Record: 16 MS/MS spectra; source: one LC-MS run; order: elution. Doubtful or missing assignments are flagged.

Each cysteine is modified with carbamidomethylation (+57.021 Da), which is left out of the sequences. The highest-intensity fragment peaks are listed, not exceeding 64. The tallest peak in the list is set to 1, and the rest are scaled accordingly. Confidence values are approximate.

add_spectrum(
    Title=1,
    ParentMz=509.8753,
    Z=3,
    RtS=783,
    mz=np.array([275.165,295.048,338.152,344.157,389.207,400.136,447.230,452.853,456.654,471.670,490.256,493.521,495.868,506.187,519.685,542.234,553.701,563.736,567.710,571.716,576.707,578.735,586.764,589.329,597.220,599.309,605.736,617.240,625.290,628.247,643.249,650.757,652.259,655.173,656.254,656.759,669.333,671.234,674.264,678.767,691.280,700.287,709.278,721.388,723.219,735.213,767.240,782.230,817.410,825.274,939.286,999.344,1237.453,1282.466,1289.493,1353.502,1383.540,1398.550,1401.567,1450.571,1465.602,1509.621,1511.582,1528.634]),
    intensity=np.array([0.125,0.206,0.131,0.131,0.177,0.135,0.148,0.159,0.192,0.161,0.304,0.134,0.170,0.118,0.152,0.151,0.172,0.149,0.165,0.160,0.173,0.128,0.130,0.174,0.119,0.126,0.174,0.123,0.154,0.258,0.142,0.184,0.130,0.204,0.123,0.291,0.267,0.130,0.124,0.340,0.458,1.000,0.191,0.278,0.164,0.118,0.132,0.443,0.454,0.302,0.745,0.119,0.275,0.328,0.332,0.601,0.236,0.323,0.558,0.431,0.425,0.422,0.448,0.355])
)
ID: GATEGELNNVTNQK plus an iron(III) ion in place of three protons (+52.911 Da), site not determined (confidence 40%); alternatively something else (confidence 60%)
Fragment ions:
275.17,y2
389.21,y3
490.26,y4
589.33,y5
817.41,y7
700.29,y12(2+)
825.27,b8
939.29,b9
691.28,y12-H2O(2+)

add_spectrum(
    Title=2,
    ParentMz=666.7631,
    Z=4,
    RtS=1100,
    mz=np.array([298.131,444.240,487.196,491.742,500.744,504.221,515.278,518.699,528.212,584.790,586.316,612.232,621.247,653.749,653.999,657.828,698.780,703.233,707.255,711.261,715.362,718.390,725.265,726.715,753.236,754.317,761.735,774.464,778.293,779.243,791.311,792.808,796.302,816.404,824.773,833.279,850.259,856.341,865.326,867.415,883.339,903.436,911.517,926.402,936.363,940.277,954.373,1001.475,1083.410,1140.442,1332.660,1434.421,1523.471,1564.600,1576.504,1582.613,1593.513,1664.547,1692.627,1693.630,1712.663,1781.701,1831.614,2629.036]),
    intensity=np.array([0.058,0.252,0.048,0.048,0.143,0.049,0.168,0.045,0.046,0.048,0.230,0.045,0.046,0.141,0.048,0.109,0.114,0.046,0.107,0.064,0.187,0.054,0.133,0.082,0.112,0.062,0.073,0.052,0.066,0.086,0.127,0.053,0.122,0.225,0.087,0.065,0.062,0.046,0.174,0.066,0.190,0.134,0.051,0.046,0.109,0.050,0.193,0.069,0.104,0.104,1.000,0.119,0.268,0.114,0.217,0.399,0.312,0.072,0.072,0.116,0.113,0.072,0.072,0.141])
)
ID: EDDHLDASAEGEEAAAPSTEAAPAEK, carrying an iron(III) ion in place of three protons (+52.911 Da) at an undetermined site (confidence 90%)
Fragment ions:
444.24,y4
515.28,y5
586.32,y6
715.36,y7
816.40,y8
903.44,y9
500.74,y10(2+)
791.31,y16(2+)
1781.70,y18
725.27,b6
796.30,b7
883.34,b8
954.37,b9
1083.41,b10
1140.44,b11
761.74,b14(2+)
1593.51,b15
1664.55,b16
491.74,y10-H2O(2+)
1564.60,y16-NH3
1692.63,y17-H2O
1693.63,y17-NH3
707.26,b6-H2O
778.29,b7-H2O
865.33,b8-H2O
936.36,b9-H2O

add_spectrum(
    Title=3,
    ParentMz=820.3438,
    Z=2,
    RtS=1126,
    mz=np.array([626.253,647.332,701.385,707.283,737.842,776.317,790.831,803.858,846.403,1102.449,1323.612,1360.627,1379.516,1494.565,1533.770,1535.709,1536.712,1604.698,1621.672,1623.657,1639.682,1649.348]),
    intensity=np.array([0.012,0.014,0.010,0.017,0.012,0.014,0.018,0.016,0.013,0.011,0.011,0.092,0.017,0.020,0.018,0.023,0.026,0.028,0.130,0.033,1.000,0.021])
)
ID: VQALEEANNDLENK and an iron(III) ion in place of three protons (+52.911 Da), position not fixed by the fragments (confidence 40%); alternatively something else (confidence 60%)
Fragment ions:
846.40,y7
1379.52,b12
1639.68,p

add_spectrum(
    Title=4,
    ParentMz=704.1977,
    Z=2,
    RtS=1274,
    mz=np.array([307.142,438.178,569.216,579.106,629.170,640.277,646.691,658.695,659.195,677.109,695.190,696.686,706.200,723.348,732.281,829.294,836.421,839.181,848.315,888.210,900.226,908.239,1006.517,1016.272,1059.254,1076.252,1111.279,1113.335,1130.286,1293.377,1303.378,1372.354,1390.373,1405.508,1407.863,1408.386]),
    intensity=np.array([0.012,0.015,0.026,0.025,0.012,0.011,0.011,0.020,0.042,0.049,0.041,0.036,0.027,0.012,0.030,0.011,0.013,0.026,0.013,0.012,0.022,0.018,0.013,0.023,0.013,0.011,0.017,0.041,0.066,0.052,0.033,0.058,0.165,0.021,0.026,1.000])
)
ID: DYNDDYMMCK plus an iron(III) ion in place of three protons (+52.911 Da), site not determined (confidence 40%); alternatively something else (confidence 60%)
Fragment ions:
307.14,y2
438.18,y3
569.22,y4
732.28,y5
900.23,y6
646.69,y9(2+)
839.18,b6
1111.28,y8-H2O
695.19,p-H2O(2+)

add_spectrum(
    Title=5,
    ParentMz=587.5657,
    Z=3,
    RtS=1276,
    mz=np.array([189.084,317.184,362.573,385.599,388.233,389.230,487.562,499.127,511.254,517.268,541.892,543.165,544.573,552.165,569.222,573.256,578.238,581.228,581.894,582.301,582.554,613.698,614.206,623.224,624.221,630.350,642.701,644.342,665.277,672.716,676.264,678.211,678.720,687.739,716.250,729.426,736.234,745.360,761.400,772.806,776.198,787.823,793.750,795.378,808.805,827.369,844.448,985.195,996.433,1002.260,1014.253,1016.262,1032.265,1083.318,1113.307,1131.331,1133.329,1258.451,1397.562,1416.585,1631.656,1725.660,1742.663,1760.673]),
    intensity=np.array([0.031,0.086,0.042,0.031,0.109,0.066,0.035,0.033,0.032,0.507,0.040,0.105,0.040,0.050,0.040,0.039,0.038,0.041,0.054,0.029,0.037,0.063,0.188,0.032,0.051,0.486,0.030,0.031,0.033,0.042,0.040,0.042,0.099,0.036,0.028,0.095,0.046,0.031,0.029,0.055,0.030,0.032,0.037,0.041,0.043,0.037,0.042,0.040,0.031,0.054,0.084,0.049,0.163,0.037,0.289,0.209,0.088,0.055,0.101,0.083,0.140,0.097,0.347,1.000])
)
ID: ESESSSQEDVLEAAAR plus an iron(III) ion in place of three protons (+52.911 Da), site not determined (confidence 40%); alternatively something else (confidence 60%)
Fragment ions:
388.23,y4
517.27,y5
630.35,y6
729.43,y7
844.45,y8
772.81,y14(2+)
1631.66,y15
1032.27,b9
1131.33,b10
569.22,y10-NH3(2+)
1397.56,y13-H2O
1014.25,b9-H2O
1113.31,b10-H2O
189.08,a2
581.89,p-NH3(3+)
1760.67,p

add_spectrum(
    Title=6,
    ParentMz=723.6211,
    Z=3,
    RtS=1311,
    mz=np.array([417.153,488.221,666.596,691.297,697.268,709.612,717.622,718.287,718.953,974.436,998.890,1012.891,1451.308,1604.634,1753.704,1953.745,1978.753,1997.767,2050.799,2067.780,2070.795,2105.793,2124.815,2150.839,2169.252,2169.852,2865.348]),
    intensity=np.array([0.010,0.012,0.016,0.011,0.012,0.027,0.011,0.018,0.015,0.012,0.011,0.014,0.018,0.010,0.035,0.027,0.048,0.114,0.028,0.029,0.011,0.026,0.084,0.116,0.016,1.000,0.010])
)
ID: TADESTHLTWPEGTEGAADK, carrying an iron(III) ion in place of three protons (+52.911 Da) at an undetermined site (confidence 40%); alternatively something else (confidence 60%)
Fragment ions:
974.44,y10
998.89,y18(2+)
2067.78,y19
1978.75,y18-H2O
2050.80,y19-NH3
717.62,p-H2O(3+)

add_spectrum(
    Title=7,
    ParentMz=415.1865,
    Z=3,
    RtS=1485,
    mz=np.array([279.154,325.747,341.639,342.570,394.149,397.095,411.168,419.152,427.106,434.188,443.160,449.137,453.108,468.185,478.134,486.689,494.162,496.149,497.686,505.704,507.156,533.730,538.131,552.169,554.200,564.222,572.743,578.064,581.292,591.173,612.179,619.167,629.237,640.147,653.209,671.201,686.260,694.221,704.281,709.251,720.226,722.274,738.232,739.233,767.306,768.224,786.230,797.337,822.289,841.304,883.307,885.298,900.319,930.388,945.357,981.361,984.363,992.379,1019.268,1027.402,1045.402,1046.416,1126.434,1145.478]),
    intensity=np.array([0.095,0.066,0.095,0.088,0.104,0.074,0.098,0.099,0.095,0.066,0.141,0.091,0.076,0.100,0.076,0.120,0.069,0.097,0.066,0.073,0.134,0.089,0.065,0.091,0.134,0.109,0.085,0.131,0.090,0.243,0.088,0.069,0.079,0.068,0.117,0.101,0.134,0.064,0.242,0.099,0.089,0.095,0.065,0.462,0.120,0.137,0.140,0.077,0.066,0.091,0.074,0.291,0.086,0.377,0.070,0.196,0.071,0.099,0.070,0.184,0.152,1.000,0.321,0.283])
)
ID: VVDGAVGGEFIK, carrying an iron(III) ion in place of three protons (+52.911 Da) at an undetermined site (confidence 40%); alternatively something else (confidence 60%)
Fragment ions:
930.39,y9
1045.40,y10
572.74,y11(2+)
984.36,b10
1027.40,y10-H2O
564.22,y11-NH3(2+)

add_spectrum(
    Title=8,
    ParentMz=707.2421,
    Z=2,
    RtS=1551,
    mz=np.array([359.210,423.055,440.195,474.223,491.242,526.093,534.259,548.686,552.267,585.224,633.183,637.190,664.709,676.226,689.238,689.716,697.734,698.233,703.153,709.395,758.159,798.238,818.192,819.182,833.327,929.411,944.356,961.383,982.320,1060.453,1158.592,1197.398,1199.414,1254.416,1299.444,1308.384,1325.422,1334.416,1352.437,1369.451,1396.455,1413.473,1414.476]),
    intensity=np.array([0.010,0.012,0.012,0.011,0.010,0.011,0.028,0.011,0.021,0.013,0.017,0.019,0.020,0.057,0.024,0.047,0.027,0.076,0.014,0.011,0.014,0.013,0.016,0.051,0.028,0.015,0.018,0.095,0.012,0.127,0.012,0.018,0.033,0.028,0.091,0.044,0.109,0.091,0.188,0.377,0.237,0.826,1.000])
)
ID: DTTNFDDEFTR and an iron(III) ion in place of three protons (+52.911 Da), position not fixed by the fragments (confidence 40%); alternatively something else (confidence 60%)
Fragment ions:
552.27,y4
982.32,y7
548.69,y8(2+)
1197.40,y9
534.26,y4-H2O
698.23,p-H2O(2+)
1413.47,p
1414.48,p M+1

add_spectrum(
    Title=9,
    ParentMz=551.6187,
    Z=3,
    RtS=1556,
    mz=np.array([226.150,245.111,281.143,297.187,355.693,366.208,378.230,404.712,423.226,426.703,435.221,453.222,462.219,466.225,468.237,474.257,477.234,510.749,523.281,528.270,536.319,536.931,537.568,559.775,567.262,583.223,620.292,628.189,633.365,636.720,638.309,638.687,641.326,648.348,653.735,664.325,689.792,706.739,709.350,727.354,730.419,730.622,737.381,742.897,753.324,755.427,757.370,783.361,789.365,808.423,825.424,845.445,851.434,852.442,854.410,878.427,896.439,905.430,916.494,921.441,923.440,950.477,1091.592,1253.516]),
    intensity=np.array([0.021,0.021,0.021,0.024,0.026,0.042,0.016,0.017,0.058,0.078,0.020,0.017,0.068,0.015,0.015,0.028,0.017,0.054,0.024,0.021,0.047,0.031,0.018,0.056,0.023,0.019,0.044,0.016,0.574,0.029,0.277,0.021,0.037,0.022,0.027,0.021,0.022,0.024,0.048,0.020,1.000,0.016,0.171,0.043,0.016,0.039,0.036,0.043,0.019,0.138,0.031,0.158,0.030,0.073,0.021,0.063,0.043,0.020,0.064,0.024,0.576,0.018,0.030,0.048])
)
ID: APKPEDVADPPITFR (confidence 99%)
Fragment ions:
536.32,y4
633.37,y5
730.42,y6
845.45,y7
423.23,y7(2+)
916.49,y8
742.90,y13(2+)
297.19,b3
523.28,b5
638.31,b6
737.38,b7
808.42,b8
404.71,b8(2+)
923.44,b9
462.22,b9(2+)
510.75,b10(2+)
620.29,b6-H2O
905.43,b9-H2O
453.22,b9-H2O(2+)

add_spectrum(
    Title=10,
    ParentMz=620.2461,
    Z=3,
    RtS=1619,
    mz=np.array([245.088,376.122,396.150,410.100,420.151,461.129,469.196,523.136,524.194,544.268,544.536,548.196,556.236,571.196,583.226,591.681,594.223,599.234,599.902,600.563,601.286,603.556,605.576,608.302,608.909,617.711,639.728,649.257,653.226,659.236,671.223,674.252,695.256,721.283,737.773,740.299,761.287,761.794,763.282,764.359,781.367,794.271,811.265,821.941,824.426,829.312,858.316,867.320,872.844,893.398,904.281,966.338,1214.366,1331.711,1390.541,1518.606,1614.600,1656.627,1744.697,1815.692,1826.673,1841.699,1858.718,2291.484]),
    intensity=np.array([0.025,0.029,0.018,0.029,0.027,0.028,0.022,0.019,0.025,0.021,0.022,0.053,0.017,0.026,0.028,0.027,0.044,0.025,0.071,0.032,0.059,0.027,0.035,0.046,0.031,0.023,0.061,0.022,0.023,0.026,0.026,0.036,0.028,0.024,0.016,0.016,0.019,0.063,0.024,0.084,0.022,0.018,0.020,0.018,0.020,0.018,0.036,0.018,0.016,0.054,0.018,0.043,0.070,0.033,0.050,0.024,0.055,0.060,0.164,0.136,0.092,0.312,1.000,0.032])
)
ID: NPQEITTEEYGSFYK and an iron(III) ion in place of three protons (+52.911 Da), position not fixed by the fragments (confidence 40%); alternatively something else (confidence 60%)
Fragment ions:
544.27,y4
764.36,y6
893.40,y7
1390.54,y11
1744.70,y14
872.84,y14(2+)
469.20,b4
966.34,b8
1858.72,p

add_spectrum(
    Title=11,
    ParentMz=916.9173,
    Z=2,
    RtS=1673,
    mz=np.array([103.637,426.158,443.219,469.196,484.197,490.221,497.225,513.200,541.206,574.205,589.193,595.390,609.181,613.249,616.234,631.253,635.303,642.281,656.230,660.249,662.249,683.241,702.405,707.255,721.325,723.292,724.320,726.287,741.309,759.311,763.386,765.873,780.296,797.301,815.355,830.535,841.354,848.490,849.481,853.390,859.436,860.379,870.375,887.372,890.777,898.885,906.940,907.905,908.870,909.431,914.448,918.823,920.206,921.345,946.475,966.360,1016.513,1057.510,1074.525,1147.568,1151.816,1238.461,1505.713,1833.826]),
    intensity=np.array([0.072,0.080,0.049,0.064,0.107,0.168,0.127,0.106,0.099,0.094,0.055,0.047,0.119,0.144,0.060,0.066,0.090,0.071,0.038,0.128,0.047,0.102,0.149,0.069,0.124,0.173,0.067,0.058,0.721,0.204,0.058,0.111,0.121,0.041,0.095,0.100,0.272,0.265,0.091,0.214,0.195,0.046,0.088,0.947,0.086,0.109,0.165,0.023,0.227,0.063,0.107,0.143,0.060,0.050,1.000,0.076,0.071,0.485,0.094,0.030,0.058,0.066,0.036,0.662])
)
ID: EAQDESVQPSS[Phospho]PPLIR (confidence 30%); alternatively EAQDESVQPS[Phospho]SPPLIR (confidence 10%); alternatively something else (confidence 60%)
Positional isomers that this scan does not fully resolve.
Fragment ions for the leading candidate:
595.39,y5
946.48,y8
1074.53,y9
660.25,b6
759.31,b7
887.37,b8
1238.46,b11
848.49,y8-H3PO4
1057.51,y9-NH3
426.16,b4-H2O
741.31,b7-H2O
907.91,p-H2O(2+)

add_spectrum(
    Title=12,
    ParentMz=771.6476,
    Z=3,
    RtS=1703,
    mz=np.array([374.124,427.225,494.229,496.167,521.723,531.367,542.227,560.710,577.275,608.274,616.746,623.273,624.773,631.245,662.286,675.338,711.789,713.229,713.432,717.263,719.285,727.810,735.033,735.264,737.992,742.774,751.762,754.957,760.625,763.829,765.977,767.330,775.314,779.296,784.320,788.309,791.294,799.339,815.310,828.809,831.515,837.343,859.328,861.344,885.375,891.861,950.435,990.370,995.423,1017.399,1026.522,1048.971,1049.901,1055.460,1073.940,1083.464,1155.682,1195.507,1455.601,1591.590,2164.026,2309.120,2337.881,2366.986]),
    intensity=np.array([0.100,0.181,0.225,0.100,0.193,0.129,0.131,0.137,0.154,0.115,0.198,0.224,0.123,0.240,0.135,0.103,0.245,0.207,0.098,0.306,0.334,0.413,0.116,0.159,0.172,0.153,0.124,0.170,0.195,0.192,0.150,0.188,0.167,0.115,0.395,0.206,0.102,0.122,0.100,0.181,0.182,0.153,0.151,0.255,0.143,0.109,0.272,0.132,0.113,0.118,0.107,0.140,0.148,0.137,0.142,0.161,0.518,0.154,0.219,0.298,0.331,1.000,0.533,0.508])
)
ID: AQDSEADAAMQNMNNVEFDGR (confidence 90%)
Fragment ions:
494.23,y4
623.27,y5
950.44,y8
1195.51,y10
662.29,y11(2+)
727.81,y12(2+)
891.86,y16(2+)
717.26,b7
788.31,b8
859.33,b9
990.37,b10
1591.59,b15
719.29,y12-NH3(2+)
765.98,p-NH3(3+)

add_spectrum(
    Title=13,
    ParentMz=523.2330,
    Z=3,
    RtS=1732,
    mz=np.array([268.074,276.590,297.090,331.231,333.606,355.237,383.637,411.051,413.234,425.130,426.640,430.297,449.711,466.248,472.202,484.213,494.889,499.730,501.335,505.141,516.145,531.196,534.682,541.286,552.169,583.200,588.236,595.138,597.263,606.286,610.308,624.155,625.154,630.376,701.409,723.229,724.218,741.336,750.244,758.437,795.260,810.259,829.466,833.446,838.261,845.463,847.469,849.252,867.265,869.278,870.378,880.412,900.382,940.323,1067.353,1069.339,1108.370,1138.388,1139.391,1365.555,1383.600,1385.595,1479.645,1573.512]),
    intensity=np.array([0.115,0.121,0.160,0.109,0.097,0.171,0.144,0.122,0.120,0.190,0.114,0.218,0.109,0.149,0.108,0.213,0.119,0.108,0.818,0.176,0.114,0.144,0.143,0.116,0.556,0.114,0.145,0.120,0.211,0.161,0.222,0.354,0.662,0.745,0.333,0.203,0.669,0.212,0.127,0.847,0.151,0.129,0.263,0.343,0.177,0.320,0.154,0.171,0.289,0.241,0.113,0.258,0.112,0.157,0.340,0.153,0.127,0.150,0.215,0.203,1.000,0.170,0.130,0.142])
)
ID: SPGDVDVSGAEAVLAK, carrying an iron(III) ion in place of three protons (+52.911 Da) at an undetermined site (confidence 90%)
Fragment ions:
331.23,y3
430.30,y4
501.34,y5
630.38,y6
701.41,y7
758.44,y8
845.46,y9
606.29,y12(2+)
1383.60,y14
624.16,b6
723.23,b7
810.26,b8
867.27,b9
1067.35,b11
1138.39,b12
597.26,y12-H2O(2+)
849.25,b9-H2O
413.23,int(EAVL)

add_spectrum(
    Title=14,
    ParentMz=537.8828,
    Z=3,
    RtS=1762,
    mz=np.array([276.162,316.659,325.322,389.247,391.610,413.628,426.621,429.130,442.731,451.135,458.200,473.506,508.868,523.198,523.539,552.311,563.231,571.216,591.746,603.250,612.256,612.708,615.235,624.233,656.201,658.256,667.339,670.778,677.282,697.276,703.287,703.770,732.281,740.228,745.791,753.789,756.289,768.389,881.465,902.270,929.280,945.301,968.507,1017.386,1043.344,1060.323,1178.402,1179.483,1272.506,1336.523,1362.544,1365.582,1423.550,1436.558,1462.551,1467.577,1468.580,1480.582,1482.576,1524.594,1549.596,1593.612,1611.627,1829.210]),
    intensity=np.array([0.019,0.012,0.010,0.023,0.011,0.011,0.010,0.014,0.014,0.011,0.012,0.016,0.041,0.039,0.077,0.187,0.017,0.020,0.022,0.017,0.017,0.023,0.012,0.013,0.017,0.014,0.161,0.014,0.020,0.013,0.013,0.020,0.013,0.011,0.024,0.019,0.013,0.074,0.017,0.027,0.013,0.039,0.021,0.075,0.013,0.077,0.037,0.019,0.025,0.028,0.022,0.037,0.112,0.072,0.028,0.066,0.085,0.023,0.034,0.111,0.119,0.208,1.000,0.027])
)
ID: SGDETTSLTDYITR with an iron(III) ion in place of three protons (+52.911 Da) (unlocalised) (confidence 90%)
Fragment ions:
276.16,y2
389.25,y3
552.31,y4
667.34,y5
768.39,y6
881.47,y7
968.51,y8
1467.58,y12
1524.59,y13
508.87,y13(3+)
945.30,b9
1060.32,b10
753.79,y13-H2O(2+)
1611.63,p
1468.58,y12 M+1

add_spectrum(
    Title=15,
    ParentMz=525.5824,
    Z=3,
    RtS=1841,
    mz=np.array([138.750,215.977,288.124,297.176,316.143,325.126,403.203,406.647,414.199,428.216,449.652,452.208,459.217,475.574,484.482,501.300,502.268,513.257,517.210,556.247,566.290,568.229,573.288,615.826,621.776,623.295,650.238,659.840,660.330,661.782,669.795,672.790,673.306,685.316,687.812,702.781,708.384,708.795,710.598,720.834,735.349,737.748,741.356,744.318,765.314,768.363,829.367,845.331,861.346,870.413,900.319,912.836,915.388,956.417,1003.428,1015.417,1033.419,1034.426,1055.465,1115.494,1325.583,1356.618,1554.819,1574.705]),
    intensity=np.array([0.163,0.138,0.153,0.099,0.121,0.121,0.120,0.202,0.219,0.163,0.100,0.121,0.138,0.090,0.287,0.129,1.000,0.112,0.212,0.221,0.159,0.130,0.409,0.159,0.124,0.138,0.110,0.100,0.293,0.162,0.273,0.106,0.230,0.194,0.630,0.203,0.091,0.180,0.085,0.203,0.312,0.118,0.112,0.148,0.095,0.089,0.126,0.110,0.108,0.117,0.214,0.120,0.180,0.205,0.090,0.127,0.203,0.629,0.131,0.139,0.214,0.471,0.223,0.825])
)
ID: SIDLIGYESAVNNR plus an aluminium ion in place of three protons (+23.958 Da), site not determined (confidence 35%); alternatively something else (confidence 65%)
Fragment ions:
403.20,y3
502.27,y4
660.33,y6
1033.42,y9
517.21,y9(2+)
687.81,y12(2+)
316.14,b3
915.39,b8
1015.42,y9-H2O
621.78,y11-NH3(2+)
1356.62,y12-H2O
735.35,y13-H2O(2+)
1055.47,b10-H2O

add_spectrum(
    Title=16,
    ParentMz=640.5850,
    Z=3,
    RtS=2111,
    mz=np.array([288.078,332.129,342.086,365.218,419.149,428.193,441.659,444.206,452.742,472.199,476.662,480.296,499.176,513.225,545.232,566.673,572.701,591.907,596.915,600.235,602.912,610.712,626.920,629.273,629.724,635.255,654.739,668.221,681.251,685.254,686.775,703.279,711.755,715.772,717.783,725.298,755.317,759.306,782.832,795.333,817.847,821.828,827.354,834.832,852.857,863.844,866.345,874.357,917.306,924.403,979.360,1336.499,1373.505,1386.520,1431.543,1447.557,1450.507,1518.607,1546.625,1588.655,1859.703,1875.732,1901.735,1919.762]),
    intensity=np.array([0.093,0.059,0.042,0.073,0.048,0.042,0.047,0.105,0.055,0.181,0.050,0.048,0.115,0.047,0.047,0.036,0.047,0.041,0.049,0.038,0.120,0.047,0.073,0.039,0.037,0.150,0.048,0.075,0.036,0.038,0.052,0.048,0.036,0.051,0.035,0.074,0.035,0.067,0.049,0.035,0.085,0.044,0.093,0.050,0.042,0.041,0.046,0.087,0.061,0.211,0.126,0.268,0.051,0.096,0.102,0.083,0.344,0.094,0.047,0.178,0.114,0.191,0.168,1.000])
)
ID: DGDAILAADTPTMDDFAK and an iron(III) ion in place of three protons (+52.911 Da), position not fixed by the fragments (confidence 40%); alternatively something else (confidence 60%)
Fragment ions:
365.22,y3
827.35,y7
924.40,y8
513.23,y9(2+)
668.22,y12(2+)
874.36,y16(2+)
288.08,b3
472.20,b5
1431.54,y13-NH3
715.77,y13-H2O(2+)
444.21,a5

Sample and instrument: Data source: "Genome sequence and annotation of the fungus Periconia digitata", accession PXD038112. Taxon: Periconia digitata. Recorded for this sample: strain: Y3 (CNCM I-4278); material: mycelium. Protein digestion was performed with trypsin. Spectra were acquired on timsTOF Pro.